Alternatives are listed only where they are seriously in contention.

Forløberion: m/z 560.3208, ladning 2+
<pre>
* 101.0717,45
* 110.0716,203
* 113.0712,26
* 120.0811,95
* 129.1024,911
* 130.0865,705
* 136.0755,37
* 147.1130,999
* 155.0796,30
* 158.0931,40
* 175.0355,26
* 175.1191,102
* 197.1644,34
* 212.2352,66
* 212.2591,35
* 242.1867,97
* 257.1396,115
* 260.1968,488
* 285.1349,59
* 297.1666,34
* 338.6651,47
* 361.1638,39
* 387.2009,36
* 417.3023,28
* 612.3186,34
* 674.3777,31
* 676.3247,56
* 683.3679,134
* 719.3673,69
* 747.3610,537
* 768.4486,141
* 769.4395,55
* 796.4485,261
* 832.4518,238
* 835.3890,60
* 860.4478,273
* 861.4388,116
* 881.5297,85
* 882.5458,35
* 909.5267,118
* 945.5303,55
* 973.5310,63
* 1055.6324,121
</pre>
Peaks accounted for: 147.1130 [y(1)], 260.1968 [y(2)], 361.1638 [b(3)], 676.3247 [b(6)], 338.6651 [b(6)^2+], 747.3610 [b(7)], 860.4478 [b(8)], 973.5310 [b(9)], 129.1024 [y(1)-H2O], 130.0865 [y(1)-NH3], 242.1867 [y(2)-H2O], 297.1666 [b(3)-CH4SO], 683.3679 [b(7)-CH4SO], 796.4485 [b(8)-CH4SO], 909.5267 [b(9)-CH4SO], 719.3673 [a(7)], 832.4518 [a(8)], 945.5303 [a(9)], 387.2009 [internal PFAA], 120.0811 [imm. F]
Assignment: M(ox)GRPFAAILK [0.99]
Modifications: oxidation on M1
Formula: C51H86N14O12S
Theoretical neutral mass: 1118.6270 Da
Precursor error: +0.0 ppm
Intensity explained: 78%
Bond coverage: 5 of 9
From protein: DNA topoisomerase (topB, Q0K5G1)
Species: Cupriavidus necator
Residues the ladder does not order: M1-R3, P4-A6

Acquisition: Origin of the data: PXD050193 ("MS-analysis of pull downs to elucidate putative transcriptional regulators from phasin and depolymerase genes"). The sample was obtained from Cupriavidus necator H16. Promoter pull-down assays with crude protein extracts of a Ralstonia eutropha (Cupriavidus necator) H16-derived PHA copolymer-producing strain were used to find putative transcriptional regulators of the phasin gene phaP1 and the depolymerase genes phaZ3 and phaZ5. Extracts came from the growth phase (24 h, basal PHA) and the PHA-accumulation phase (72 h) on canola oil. Conditions of this sample: strain: Re2058/pCB113 (derived from H16); material: promoter pull-down eluate from crude protein extract; medium: mineral salts medium with canola oil and urea; treatment: promoter DNA pull-down. The digest was prepared with trypsin. Instrument | Q Exactive HF. The peak lists were processed by MaxQuant, which moves fragments of known charge to their 1+ m/z.